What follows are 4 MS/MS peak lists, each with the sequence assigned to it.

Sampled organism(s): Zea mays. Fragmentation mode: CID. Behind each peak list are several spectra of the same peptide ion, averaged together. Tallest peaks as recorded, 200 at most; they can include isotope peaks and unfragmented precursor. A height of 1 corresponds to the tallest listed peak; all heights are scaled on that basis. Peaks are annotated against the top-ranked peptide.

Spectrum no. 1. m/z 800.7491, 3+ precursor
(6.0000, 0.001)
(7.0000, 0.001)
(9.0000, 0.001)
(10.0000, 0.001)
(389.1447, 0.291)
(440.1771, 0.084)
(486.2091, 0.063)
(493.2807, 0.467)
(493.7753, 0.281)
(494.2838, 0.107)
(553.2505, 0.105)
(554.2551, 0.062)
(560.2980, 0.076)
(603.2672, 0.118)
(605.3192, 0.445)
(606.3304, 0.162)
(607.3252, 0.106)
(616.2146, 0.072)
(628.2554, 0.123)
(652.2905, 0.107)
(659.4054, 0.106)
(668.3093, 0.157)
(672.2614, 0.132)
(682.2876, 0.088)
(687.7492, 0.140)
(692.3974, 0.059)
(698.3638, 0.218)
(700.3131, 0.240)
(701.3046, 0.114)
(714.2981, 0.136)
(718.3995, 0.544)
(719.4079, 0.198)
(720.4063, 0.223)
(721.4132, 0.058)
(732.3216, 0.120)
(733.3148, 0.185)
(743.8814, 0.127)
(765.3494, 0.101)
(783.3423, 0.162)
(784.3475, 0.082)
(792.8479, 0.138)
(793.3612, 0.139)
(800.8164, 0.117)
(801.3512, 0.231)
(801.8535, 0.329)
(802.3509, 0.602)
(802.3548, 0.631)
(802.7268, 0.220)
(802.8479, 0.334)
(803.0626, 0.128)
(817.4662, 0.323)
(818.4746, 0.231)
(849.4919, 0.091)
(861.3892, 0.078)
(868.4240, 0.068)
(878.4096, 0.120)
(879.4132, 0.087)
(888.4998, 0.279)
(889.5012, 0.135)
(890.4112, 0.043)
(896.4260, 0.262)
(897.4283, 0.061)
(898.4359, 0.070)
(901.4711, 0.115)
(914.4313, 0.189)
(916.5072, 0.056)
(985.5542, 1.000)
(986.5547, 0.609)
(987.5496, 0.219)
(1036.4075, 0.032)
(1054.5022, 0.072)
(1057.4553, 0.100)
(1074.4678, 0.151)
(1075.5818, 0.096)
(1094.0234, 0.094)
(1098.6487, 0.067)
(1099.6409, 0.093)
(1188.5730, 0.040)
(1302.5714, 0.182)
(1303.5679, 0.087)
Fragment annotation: 605.3192 y_5; 718.3995 y_6; 817.4662 y_7; 888.4998 y_8; 985.5542 y_9; 493.2807 y_9++; 1098.6487 y_10; 607.3252 y_11++; 743.8814 y_13++; 700.3131 b_7; 914.4313 b_9; 1074.4678 b_10; 1302.5714 b_12; 440.1771 b_5-H2O; 553.2505 b_6-H2O; 682.2876 b_7-H2O; 783.3423 b_8-H2O; 896.4260 b_9-H2O; 389.1447 internal-C(cam)LD; 493.7753 y_9++ iso1; 494.2838 y_9++ iso2; 554.2551 b_6-H2O iso1; 606.3304 y_5 iso1; 701.3046 b_7 iso1; 719.4079 y_6 iso1; 784.3475 b_8-H2O iso1; 818.4746 y_7 iso1; 889.5012 y_8 iso1; 897.4283 b_9-H2O iso1; 898.4359 b_9-H2O iso2; 986.5547 y_9 iso1; 987.5496 y_9 iso2; 1303.5679 b_12 iso1
Best hit: EVDGGIETIC(cam)LDLPAVITTDLR, probability 90%
Modified residues: carbamidomethylation on C10; Chemical formula: C103H174N26O37S; Explained intensity: 55%; Cleavages seen: 10 of 21

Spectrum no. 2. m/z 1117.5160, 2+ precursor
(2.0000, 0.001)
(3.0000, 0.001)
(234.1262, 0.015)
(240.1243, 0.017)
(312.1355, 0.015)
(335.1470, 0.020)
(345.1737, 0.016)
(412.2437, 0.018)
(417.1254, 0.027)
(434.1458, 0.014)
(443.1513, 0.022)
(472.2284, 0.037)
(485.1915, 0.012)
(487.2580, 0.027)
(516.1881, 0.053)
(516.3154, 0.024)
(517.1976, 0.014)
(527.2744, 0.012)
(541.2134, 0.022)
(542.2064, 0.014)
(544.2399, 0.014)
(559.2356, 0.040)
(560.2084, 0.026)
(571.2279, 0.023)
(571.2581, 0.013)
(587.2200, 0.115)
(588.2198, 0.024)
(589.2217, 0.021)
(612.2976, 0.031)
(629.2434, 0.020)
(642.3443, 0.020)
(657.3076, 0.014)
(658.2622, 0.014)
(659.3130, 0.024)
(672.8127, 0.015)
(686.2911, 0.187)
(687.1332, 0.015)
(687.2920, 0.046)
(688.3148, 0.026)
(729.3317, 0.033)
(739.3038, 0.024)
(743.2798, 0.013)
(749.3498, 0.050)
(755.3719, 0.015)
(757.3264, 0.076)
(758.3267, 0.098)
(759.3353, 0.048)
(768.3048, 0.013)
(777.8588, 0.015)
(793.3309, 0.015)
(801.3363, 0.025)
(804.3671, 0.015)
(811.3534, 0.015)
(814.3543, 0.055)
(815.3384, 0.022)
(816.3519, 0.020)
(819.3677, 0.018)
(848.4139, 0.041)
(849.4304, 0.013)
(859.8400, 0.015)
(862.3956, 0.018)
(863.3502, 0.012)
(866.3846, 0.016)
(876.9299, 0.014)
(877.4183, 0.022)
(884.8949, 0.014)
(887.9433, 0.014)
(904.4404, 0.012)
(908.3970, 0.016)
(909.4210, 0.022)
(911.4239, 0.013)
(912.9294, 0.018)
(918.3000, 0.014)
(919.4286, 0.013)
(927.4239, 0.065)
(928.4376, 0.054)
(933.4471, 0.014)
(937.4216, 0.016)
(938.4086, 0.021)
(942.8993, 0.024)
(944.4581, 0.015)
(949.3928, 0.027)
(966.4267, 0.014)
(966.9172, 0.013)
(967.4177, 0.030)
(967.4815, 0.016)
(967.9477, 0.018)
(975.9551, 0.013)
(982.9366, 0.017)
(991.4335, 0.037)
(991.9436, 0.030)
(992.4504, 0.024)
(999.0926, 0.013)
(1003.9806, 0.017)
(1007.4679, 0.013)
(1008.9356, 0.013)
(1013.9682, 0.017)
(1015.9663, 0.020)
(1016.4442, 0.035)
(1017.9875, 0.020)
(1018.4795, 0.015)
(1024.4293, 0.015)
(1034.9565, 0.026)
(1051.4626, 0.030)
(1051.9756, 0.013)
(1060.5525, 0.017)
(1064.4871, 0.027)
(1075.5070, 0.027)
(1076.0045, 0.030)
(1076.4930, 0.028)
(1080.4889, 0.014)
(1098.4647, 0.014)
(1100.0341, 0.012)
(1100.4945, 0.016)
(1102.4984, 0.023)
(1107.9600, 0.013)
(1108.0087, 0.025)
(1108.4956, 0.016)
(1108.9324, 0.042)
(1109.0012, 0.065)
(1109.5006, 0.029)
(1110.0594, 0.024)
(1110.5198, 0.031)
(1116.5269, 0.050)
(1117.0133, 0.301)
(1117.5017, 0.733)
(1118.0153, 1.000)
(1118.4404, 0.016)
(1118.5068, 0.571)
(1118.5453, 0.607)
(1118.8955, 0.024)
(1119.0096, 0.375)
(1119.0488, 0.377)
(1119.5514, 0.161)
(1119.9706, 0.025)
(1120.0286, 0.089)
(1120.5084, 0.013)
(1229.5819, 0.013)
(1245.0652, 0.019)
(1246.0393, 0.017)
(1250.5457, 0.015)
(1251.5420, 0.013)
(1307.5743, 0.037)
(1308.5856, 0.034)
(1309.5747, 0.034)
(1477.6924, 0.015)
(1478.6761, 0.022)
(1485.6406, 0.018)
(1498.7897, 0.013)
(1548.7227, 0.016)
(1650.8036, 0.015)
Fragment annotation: 612.2976 y_5; 749.3498 y_6; 848.4139 y_7; 1064.4871 y_9; 1250.5457 y_11; 1307.5743 y_12; 1477.6924 y_14; 1548.7227 y_15; 909.4210 y_18++; 417.1254 b_4; 516.1881 b_5; 587.2200 b_6; 686.2911 b_7; 757.3264 b_8; 814.3543 b_9; 927.4239 b_10; 1485.6406 b_16; 991.4335 b_20++; 1034.9565 b_21++; 739.3038 b_8-H2O; 966.4267 b_11-H2O; 559.2356 a_6; 729.3317 a_8; 1108.4956 parent-H2O++; 1109.0012 parent-NH3++; 1117.5017 parent++; 517.1976 b_5 iso1; 588.2198 b_6 iso1; 687.2920 b_7 iso1; 849.4304 y_7 iso1; 928.4376 b_10 iso1; 991.9436 b_20++ iso1; 992.4504 b_20++ iso2; 1109.5006 parent-NH3++ iso1; 1118.0153 parent++ iso1; 1118.5068 parent++ iso2; 1119.0096 parent++ iso3; 1251.5420 y_11 iso1; 1308.5856 y_12 iso1; 1309.5747 y_12 iso2; 1478.6761 y_14 iso1
Best hit: GEDDVAVAGLGGESEVHPYVSF, probability 99%
Modified residues: none; Chemical formula: C98H144N24O36; Explained intensity: 54%; Cleavages seen: 14 of 21

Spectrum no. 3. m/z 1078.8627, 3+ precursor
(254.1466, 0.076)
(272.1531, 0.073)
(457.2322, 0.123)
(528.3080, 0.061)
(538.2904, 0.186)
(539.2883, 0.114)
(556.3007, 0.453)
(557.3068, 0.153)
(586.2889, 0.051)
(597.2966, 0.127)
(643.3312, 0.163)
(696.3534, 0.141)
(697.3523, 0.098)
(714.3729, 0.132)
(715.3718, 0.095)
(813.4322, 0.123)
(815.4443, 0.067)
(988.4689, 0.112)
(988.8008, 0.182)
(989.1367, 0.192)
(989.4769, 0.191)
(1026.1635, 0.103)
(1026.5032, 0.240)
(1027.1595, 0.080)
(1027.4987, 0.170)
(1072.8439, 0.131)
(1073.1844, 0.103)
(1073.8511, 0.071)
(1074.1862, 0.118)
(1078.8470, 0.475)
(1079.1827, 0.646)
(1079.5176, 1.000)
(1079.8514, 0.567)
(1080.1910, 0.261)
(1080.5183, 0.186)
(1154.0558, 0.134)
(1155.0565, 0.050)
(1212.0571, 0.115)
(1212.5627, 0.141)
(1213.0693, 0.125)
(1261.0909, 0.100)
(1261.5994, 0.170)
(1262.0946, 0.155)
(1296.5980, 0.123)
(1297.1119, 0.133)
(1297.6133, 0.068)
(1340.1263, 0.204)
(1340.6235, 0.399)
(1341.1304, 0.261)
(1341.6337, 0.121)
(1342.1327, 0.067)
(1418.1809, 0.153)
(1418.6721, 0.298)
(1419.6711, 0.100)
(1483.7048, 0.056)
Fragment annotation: 586.2889 y_5; 1483.7048 y_13; 1154.0558 y_20++; 1261.0909 y_22++; 1296.5980 y_23++; 1340.1263 y_24++; 1418.1809 y_26++; 988.4689 y_27+++; 1026.1635 y_28+++; 272.1531 b_3; 457.2322 b_5; 556.3007 b_6; 643.3312 b_7; 714.3729 b_8; 813.4322 b_9; 254.1466 b_3-H2O; 538.2904 b_6-H2O; 696.3534 b_8-H2O; 528.3080 a_6; 1072.8439 parent-H2O+++; 1078.8470 parent+++; 539.2883 b_6-H2O iso1; 557.3068 b_6 iso1; 697.3523 b_8-H2O iso1; 715.3718 b_8 iso1; 988.8008 y_27+++ iso1; 989.1367 y_27+++ iso2; 989.4769 y_27+++ iso3; 1026.5032 y_28+++ iso1; 1073.1844 parent-H2O+++ iso1; 1079.1827 parent+++ iso1; 1079.5176 parent+++ iso2; 1079.8514 parent+++ iso3; 1261.5994 y_22++ iso1; 1262.0946 y_22++ iso2; 1297.1119 y_23++ iso1; 1297.6133 y_23++ iso2; 1340.6235 y_24++ iso1; 1341.1304 y_24++ iso2; 1341.6337 y_24++ iso3; 1418.6721 y_26++ iso1
Best hit: GTIQGVSAVDAFYELLSQDSLSVMHPEANR, probability 90%
Modified residues: none; Chemical formula: C140H220N38O48S; Explained intensity: 83%; Cleavages seen: 11 of 29

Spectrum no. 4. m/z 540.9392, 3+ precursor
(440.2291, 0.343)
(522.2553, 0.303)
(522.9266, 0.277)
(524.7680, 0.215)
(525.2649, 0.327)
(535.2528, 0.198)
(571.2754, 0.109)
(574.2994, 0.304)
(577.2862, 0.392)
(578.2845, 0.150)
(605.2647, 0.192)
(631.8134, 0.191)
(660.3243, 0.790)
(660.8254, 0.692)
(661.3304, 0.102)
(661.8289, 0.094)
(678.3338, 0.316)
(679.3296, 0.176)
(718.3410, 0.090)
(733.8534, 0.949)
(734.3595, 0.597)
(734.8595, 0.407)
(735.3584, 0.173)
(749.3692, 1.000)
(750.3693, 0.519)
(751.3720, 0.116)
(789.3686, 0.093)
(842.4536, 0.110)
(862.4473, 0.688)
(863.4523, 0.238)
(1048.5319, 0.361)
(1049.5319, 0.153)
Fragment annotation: 440.2291 y_3; 577.2862 y_4; 678.3338 y_5; 749.3692 y_6; 862.4473 y_7; 1048.5319 y_8; 524.7680 y_8++; 574.2994 y_9++; 631.8134 y_10++; 660.3243 y_11++; 733.8534 y_12++; 535.2528 parent-NH3+++; 578.2845 y_4 iso1; 660.8254 y_11++ iso1; 661.3304 y_11++ iso2; 661.8289 y_11++ iso3; 679.3296 y_5 iso1; 734.3595 y_12++ iso1; 734.8595 y_12++ iso2; 735.3584 y_12++ iso3; 750.3693 y_6 iso1; 751.3720 y_6 iso2; 863.4523 y_7 iso1; 1049.5319 y_8 iso1
Best hit: GPFGDVWIATHHQR, probability 99%
Modified residues: none; Chemical formula: C74H105N23O19; Explained intensity: 86%; Cleavages seen: 10 of 13